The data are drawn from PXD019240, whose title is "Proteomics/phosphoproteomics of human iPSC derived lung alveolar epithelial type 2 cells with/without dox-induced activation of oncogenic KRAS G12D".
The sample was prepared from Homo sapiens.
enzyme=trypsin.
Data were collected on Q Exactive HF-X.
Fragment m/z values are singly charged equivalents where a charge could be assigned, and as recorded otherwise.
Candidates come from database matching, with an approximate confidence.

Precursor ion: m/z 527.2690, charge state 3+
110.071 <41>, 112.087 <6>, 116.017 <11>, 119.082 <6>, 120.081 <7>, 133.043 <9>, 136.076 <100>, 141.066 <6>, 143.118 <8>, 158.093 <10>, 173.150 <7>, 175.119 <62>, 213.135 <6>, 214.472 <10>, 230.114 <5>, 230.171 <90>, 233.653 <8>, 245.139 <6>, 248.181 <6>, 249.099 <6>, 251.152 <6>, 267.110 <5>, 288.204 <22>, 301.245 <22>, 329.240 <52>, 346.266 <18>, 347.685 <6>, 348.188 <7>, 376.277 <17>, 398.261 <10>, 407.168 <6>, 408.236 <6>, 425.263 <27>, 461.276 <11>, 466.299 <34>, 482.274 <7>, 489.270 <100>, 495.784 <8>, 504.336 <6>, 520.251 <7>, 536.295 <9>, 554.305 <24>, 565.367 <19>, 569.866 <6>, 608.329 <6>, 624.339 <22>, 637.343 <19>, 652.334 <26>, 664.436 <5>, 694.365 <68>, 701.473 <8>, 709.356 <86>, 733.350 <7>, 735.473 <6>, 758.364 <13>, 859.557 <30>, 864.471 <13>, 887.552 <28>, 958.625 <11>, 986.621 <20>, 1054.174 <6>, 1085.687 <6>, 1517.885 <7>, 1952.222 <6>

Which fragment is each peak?
175.119	y1 +R
288.204	y2 +L
425.263	y3 +H
213.135	y3++
554.305	y4 +E
758.364	y6 +GM[Oxidation]
329.240	b1 +[TMT6plex]-V
489.270	b2 +C[Carbamidomethyl]
652.334	b3 +Y
709.356	b4 +G
158.093	y1-NH3
408.236	y3-NH3
536.295	y4-H2O
637.343	y5-CH4SO
694.365	y6-CH4SO
864.471	y8-CH4SO
301.245	a1
461.276	a2
624.339	a3
249.099	int EH-H2O
251.152	int HL
267.110	int EH
110.071	immonium H
112.087	immonium R-NH3
133.043	immonium C(cam)
136.076	immonium Y
230.171	whole tag

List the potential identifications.
[TMT6plex]-VC[Carbamidomethyl]YGLGM[Oxidation]EHLR
Certainty: almost certain, 99%
Also possible: none close